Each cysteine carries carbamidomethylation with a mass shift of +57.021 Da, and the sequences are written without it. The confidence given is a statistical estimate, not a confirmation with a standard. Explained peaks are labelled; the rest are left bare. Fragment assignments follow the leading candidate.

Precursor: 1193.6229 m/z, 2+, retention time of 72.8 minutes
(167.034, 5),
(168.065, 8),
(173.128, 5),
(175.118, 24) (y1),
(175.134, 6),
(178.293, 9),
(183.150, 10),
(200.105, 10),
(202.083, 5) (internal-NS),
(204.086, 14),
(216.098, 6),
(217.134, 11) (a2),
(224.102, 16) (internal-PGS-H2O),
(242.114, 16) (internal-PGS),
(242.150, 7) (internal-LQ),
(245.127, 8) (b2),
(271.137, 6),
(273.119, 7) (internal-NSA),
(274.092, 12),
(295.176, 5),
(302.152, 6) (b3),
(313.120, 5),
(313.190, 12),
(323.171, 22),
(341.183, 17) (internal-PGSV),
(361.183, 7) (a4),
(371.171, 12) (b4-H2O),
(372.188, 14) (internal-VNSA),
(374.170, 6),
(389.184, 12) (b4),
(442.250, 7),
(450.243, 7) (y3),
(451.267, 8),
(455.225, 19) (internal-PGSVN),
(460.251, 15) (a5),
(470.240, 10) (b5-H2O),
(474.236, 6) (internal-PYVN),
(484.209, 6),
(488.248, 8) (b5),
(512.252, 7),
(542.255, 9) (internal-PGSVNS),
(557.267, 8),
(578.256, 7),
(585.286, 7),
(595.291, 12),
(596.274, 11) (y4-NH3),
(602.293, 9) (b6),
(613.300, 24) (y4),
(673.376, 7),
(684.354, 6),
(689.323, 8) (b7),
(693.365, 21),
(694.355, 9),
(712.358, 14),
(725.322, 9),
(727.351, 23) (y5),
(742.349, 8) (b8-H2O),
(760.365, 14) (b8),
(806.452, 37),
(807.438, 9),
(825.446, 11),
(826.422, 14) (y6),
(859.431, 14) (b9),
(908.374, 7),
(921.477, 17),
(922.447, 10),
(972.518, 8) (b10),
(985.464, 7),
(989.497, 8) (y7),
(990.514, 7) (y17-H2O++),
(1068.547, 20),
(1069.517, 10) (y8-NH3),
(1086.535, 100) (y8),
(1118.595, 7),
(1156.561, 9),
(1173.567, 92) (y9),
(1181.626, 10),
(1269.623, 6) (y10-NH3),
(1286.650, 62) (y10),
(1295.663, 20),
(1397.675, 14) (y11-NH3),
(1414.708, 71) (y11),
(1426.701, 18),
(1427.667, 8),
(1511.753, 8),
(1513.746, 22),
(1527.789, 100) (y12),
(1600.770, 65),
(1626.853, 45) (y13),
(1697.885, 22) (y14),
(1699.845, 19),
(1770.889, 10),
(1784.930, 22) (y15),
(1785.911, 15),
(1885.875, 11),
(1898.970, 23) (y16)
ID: FPGSVNSAVLQLSPYVNYQFR
Estimated confidence: 0.99
PTMs: none
Mass error: +8.2 ppm
Bonds covered: 18 of 20
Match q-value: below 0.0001
From protein: Neurofascin (NFASC, A0A6J2EEL3)
Residues: 812-832
Order taken from the database: F1-P2, Q19-F20

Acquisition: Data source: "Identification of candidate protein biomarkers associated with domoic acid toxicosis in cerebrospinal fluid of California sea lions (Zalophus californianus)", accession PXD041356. Organism of origin: Zalophus californianus. Proteomics of cerebrospinal fluid from stranded California sea lions to find candidate biomarkers of domoic acid toxicosis. Animals were grouped as acute toxicosis (n=8), chronic toxicosis (n=19) or no toxicosis (n=13), with 40 post-mortem CSF samples analysed label-free. enzyme=trypsin. The peptides were measured on Orbitrap Fusion Lumos.